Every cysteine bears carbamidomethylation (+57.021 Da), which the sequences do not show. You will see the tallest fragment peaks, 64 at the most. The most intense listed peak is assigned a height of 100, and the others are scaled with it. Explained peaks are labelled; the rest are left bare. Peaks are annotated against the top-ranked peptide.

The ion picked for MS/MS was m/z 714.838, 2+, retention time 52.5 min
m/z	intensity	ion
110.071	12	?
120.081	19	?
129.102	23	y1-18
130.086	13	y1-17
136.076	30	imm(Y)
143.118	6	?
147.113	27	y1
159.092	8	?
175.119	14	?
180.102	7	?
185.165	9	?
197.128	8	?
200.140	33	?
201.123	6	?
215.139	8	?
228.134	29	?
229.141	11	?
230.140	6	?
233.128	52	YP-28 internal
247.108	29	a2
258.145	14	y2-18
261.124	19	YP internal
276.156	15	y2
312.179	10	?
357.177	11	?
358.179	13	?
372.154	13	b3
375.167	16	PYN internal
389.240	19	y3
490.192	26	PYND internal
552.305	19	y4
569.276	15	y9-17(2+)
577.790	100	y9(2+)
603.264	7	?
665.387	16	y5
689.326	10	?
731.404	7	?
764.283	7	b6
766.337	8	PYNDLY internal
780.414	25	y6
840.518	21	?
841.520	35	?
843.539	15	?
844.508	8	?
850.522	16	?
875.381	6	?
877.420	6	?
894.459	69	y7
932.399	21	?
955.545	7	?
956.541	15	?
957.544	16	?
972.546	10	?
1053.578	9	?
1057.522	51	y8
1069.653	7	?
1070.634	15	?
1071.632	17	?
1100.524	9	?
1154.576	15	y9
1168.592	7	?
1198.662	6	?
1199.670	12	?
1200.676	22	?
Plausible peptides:
1. (pyro)-QYPYNDLYLEK: 99%
Modified residues: cyclisation to pyroglutamate on the N-terminus; Cleavages seen: 9 of 10; Order taken from the database: Q1-Y2

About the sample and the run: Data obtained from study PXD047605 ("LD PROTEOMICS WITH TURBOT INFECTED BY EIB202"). The sample analysed here came from Scophthalmus maximus. Protein cleavage by trypsin. Fragmentation by HCD; spectra measured on Q Exactive HF.